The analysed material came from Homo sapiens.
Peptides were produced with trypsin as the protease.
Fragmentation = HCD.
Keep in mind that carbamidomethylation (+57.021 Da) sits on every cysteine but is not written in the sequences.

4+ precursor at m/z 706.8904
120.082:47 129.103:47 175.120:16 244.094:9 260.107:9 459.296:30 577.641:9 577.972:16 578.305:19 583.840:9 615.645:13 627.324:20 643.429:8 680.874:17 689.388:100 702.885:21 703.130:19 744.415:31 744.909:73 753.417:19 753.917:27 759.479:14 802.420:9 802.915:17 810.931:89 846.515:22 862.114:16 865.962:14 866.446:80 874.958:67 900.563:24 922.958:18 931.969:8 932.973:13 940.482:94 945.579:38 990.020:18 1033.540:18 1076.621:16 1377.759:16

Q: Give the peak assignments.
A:
y1+ +R 175.120
y5+ 643.429
y7+ +KE 900.563
y9++ +HE 583.840
y11+ +PN 1377.759
y11++ 689.388
y12++ +Q 753.417
y13++ +D 810.931
y14++ +Q 874.958
y15++ +M 940.482
y15+++ 627.324
y16++ +V 990.020
y17++ +S 1033.540
b6+ 759.479
b7+ +S 846.515
b8+ +V 945.579
b9+ +M 1076.621
y11-NH3++ 680.874
y12-H2O++ 744.415
y12-NH3++ 744.909
y13-NH3++ 802.420
y14-H2O++ 865.962
y14-NH3++ 866.446
y15-NH3++ 931.969
internal QD 244.094
internal MQ 260.107
immonium F 120.082
y12++ isotope 753.917

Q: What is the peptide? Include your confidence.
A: KIKELFSVMQDQPNHEKELNKIR 0.99

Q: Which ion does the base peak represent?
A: At m/z 689.388: y11++, corresponding to the last 11 residues (PNHEKELNKIR), charge 2+.

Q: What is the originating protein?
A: Deuterosome assembly protein 1 (DEUP1, Q05D60), residues 327 to 349.

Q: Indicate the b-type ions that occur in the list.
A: b6, b7, b8 and b9.